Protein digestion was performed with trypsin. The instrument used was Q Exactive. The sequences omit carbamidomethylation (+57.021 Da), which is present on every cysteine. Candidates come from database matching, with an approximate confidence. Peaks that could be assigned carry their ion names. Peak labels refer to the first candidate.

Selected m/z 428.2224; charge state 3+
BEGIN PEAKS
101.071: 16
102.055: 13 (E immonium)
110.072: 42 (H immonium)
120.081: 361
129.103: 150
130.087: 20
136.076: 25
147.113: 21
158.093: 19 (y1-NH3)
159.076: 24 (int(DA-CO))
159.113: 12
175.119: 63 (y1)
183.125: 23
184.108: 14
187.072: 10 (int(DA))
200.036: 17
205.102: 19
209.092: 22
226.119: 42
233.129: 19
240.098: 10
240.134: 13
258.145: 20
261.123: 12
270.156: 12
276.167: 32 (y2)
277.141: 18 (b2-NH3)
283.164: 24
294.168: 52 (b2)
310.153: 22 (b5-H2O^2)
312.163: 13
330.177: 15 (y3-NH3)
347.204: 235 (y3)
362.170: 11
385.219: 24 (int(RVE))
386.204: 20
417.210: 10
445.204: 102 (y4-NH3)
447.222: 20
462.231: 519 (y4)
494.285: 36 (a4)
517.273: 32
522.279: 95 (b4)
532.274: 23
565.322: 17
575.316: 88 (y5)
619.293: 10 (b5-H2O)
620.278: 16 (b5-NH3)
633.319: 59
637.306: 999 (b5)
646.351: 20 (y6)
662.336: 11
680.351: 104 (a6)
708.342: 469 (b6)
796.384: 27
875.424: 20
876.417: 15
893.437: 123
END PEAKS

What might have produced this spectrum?
HRVEDALS(fo)ATR
P(correct): 90%

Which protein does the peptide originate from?
Chaperonin GroEL (groEL, S5ZQ70, Treponema pedis), residues 393 to 403.

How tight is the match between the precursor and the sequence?
The deviation from the calculated m/z of 428.2215 is +2.2 ppm.

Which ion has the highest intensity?
Peak at m/z 637.306, assigned b5: the first 5 residues (HRVED), charge 1+.